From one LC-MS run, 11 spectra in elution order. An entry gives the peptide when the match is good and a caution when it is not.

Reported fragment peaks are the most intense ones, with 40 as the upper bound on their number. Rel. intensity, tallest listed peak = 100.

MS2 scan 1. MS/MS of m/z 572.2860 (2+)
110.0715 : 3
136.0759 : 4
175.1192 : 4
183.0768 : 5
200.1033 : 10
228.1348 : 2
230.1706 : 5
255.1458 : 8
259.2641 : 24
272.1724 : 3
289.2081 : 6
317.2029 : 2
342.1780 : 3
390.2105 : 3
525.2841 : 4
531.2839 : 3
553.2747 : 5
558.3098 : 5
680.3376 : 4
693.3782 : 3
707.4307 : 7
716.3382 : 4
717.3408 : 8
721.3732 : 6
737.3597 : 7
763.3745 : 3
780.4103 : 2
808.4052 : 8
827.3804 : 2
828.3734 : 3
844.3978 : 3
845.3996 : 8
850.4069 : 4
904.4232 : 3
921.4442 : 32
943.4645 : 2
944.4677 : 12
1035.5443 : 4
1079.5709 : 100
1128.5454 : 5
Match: [TMT6plex]-SM[Oxidation]ASYSPR [0.75]
Peak assignments: 136.0759 [imm Y], 175.1192 [y1], 230.1706 [tag ion], 255.1458 [y2-NH3], 272.1724 [y2], 289.2081 [a1], 317.2029 [b1], 342.1780 [y3-NH3], 558.3098 [b4-CH4SO], 680.3376 [y6], 721.3732 [b5-CH4SO], 763.3745 [y7-CH4SO], 808.4052 [b6-CH4SO], 827.3804 [y7]

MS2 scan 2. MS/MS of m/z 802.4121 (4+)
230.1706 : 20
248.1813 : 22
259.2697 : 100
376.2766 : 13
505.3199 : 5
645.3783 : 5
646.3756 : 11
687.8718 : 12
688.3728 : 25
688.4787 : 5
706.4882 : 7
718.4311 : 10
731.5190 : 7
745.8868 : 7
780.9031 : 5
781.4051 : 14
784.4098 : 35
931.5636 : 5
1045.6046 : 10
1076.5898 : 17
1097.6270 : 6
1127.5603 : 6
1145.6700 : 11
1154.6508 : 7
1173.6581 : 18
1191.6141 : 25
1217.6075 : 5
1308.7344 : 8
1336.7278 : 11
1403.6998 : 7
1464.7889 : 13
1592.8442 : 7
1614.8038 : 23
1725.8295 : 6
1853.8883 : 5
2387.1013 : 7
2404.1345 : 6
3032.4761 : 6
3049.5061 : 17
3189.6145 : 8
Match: [TMT6plex]-TK[TMT6plex]N[Deamidated]QNQYQQPNPDDRSDNVEK[TMT6plex] [0.80]; [TMT6plex]-TK[TMT6plex]NQ[Deamidated]NQYQQPNPDDRSDNVEK[TMT6plex] [0.15]
Organism: Bacillus subtilis
Peak assignments, taking the likeliest candidate: 230.1706 [tag ion], 376.2766 [y1], 505.3199 [y2], 688.4787 [b2], 718.4311 [y4], 931.5636 [b4], 1045.6046 [b5], 1076.5898 [y7], 1145.6700 [a6], 1173.6581 [b6], 1191.6141 [y8], 1308.7344 [a7], 1336.7278 [b7], 1403.6998 [y10], 1464.7889 [b8], 1592.8442 [b9], 1614.8038 [y12], 1725.8295 [y13-NH3], 1853.8883 [y14-NH3], 2387.1013 [y18-NH3], 2404.1345 [y18]

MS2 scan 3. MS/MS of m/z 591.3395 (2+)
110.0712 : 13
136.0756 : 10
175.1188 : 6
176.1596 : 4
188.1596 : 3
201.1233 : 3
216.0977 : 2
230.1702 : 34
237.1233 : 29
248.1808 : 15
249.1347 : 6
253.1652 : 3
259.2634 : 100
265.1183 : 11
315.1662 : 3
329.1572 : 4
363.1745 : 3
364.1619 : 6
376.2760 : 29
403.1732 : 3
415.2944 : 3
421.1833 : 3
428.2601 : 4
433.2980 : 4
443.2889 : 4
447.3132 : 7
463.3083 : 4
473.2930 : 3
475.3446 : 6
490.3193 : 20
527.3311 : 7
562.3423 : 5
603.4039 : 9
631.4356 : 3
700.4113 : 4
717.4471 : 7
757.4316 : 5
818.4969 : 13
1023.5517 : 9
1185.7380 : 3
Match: [TMT6plex]-EVLEGHLR [0.35]
Peak assignments: 110.0712 [imm H], 175.1188 [y1], 230.1702 [tag ion], 700.4113 [b4], 757.4316 [b5]

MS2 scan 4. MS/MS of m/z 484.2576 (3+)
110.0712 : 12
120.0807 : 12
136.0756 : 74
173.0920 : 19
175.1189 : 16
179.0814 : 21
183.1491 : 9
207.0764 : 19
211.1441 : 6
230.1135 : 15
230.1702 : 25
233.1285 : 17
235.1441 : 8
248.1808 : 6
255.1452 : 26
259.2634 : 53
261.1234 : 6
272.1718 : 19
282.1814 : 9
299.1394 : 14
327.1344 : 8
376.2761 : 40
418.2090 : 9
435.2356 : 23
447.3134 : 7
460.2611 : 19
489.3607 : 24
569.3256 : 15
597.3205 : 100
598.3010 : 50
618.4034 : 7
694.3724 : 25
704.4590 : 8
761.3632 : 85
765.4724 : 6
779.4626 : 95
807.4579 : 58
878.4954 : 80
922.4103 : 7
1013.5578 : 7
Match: none found

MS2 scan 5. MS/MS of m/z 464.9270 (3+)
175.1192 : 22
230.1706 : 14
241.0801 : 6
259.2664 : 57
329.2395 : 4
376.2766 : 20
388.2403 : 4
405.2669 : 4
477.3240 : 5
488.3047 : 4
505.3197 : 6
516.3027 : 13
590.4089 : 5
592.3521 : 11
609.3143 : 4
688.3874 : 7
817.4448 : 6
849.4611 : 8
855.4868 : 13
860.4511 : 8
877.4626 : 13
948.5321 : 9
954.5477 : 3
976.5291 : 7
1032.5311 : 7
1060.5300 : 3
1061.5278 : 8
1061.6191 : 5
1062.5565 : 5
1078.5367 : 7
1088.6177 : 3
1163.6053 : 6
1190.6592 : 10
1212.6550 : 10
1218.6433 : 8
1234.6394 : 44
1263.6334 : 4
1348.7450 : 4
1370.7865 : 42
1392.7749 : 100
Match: [TMT6plex]-TGQPLEVIER and a sodium ion in place of a proton (+21.982 Da), position not fixed by the fragments [0.90]
Organism: Bacillus subtilis
Peak assignments: 175.1192 [y1], 230.1706 [tag ion], 388.2403 [b2], 488.3047 [a3], 516.3027 [b3], 849.4611 [a6], 860.4511 [y7-NH3], 877.4626 [b6], 948.5321 [a7], 976.5291 [b7], 1062.5565 [y9], 1392.7749 [parent]

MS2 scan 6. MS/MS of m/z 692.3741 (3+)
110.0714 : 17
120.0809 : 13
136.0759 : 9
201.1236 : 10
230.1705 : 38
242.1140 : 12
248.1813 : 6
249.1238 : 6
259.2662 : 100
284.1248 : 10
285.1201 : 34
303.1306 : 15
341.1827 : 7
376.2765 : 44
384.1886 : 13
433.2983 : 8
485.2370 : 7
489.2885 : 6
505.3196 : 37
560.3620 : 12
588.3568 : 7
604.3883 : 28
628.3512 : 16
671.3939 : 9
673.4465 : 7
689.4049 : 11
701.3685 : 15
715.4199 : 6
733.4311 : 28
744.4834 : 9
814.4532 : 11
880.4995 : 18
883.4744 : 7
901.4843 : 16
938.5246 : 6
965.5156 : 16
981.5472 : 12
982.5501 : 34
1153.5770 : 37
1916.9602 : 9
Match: [TMT6plex]-VENELSHDIAIM[Oxidation]TK[TMT6plex] picked at isotope +1 [0.60]
Peak assignments: 110.0714 [imm H], 230.1705 [tag ion], 376.2765 [y1], 560.3620 [y3-CH4SO], 673.4465 [y4-CH4SO], 701.3685 [b4], 744.4834 [y5-CH4SO], 814.4532 [b5], 883.4744 [b6-H2O], 901.4843 [b6], 1153.5770 [b8]

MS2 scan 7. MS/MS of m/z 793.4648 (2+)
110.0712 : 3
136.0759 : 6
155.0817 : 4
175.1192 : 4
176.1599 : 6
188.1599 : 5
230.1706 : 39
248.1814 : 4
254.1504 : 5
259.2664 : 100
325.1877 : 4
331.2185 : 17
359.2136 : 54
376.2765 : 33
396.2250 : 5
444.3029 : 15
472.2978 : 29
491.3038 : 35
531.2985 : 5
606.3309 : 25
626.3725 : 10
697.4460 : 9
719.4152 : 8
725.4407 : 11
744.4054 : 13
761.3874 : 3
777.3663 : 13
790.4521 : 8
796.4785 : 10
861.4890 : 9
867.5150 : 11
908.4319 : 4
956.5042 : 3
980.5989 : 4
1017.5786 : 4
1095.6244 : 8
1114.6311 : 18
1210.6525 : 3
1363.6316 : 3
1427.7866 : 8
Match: [TMT6plex]-ELPGVAALN[Deamidated]DK[TMT6plex] [0.99]
Mods: a TMT 6/10/11-plex tag on the N-terminus, deamidation on N9 and a TMT 6/10/11-plex tag on K11 | Elemental formula: C65[13C]8H122N14[15N]2O22 | Share of listed intensity explained: 68% | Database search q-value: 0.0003 | Organism: Bacillus subtilis
Peak assignments: 155.0817 [int(PG)], 230.1706 [tag ion], 254.1504 [int(PGV)], 325.1877 [int(PGVA)], 331.2185 [a1], 359.2136 [b1], 376.2765 [y1], 396.2250 [int(PGVAA)], 444.3029 [a2], 472.2978 [b2], 491.3038 [y2], 606.3309 [y3], 626.3725 [b4], 697.4460 [a5], 719.4152 [y4], 725.4407 [b5], 790.4521 [y5], 796.4785 [b6], 861.4890 [y6], 867.5150 [b7], 980.5989 [b8], 1017.5786 [y8], 1095.6244 [b9], 1114.6311 [y9], 1210.6525 [b10]

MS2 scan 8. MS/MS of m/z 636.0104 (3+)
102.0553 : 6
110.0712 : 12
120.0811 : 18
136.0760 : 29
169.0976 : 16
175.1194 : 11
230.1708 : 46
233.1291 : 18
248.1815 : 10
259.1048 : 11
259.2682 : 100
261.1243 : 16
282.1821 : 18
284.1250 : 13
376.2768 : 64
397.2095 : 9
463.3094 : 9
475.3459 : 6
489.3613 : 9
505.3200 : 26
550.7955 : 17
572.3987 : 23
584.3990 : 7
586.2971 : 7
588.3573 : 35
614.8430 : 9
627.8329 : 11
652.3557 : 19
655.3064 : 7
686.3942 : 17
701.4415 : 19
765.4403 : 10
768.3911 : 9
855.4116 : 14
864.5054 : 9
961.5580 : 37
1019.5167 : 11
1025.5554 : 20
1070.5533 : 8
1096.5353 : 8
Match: SGNIDPALIPYIM[Oxidation]EK[TMT6plex] [0.99]
Mods: oxidation on M13 and a TMT 6/10/11-plex tag on K15 | Elemental formula: C83[13C]4H141N18[15N]O26S | Share of listed intensity explained: 52% | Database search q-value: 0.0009 | Organism: Bacillus subtilis
Peak assignments: 102.0553 [imm E], 136.0760 [imm Y], 230.1708 [tag ion], 259.1048 [b3], 282.1821 [int(PAL)], 284.1250 [int(DPA)], 376.2768 [y1], 397.2095 [int(IDPA)], 505.3200 [y2], 588.3573 [y3-CH4SO], 652.3557 [y3], 655.3064 [b7], 701.4415 [y4-CH4SO], 765.4403 [y4], 768.3911 [b8], 864.5054 [y5-CH4SO], 961.5580 [y6-CH4SO], 1025.5554 [y6]

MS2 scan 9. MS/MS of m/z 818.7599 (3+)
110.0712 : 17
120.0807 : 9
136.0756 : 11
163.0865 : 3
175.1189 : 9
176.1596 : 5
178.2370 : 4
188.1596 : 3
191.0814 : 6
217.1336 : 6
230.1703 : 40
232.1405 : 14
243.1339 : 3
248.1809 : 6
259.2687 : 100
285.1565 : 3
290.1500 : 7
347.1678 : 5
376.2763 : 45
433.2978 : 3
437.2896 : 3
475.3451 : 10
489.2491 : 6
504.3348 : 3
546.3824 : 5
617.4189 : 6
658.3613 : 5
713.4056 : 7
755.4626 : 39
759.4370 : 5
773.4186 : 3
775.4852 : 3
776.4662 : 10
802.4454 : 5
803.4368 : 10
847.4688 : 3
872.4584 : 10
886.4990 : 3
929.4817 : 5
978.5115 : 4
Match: [TMT6plex]-LEGEVDGPEEFHLVIVDN[Deamidated]GR [0.60]
Peak assignments: 110.0712 [imm H], 120.0807 [imm F], 175.1189 [y1], 230.1703 [tag ion], 232.1405 [y2], 347.1678 [y3], 658.3613 [b4], 773.4186 [y7], 872.4584 [b6], 886.4990 [y8], 929.4817 [b7]

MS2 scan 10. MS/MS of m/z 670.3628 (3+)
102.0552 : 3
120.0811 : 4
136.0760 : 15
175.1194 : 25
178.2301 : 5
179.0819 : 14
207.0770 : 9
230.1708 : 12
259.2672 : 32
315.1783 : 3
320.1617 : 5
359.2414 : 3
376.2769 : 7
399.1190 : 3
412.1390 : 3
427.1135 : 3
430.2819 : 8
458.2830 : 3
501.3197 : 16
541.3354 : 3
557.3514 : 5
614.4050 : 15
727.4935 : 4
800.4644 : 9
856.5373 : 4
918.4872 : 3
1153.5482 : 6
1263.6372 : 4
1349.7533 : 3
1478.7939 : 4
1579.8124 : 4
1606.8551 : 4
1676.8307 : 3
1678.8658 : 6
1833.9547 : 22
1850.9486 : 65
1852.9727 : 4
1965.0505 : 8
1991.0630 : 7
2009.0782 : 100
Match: [TMT6plex]-TVAILEQLTEEQLDR with a sodium ion in place of a proton (+21.982 Da) (unlocalised) [0.90]
Organism: Bacillus subtilis
Peak assignments: 102.0552 [imm E], 175.1194 [y1], 230.1708 [tag ion], 501.3197 [b3], 614.4050 [b4], 727.4935 [b5], 856.5373 [b6], 1153.5482 [y9], 1349.7533 [b10], 1478.7939 [b11], 1606.8551 [b12], 1678.8658 [y14], 2009.0782 [parent]

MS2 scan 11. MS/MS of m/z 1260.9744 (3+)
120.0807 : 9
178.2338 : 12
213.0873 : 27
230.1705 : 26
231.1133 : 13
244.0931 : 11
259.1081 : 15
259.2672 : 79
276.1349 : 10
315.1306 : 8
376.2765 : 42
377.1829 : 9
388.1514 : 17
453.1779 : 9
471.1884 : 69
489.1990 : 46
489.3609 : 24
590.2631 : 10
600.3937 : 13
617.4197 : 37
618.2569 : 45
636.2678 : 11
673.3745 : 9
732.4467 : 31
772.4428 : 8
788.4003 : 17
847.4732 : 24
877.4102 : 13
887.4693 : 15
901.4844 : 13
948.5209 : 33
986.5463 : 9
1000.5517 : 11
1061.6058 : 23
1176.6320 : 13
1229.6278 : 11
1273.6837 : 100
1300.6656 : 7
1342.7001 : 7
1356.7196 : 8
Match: QFETFQILNEK[TMT6plex]GEVVNEAAMPDLTDDQLK[TMT6plex] [0.90]
Mods: a TMT 6/10/11-plex tag on K11 and a TMT 6/10/11-plex tag on K29 | Elemental formula: C161[13C]8H268N38[15N]2O55S | Share of listed intensity explained: 62% | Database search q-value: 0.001 | Organism: Bacillus subtilis
Peak assignments: 120.0807 [imm F], 213.0873 [int(PD)], 230.1705 [tag ion], 244.0931 [int(NE)], 259.1081 [b2-NH3], 276.1349 [b2], 315.1306 [int(NEA)], 376.2765 [y1], 377.1829 [a3], 388.1514 [b3-NH3], 489.1990 [b4-NH3], 489.3609 [y2], 600.3937 [y3-NH3], 617.4197 [y3], 636.2678 [b5-NH3], 673.3745 [int(EK[TMT6plex]GE)], 732.4467 [y4], 847.4732 [y5], 877.4102 [b7-NH3], 948.5209 [y6], 1061.6058 [y7], 1176.6320 [y8], 1273.6837 [y9]

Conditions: Material from Bacillus subtilis PY79 was analysed. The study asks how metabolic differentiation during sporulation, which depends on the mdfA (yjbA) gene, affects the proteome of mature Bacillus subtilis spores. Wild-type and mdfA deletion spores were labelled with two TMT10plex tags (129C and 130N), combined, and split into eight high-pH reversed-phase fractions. Sample conditions: strain: PY79; material: mature spores; extract: high pH reversed-phase peptide fraction; fraction: 2. Proteins were cut into peptides with trypsin. Instrument | Orbitrap Fusion.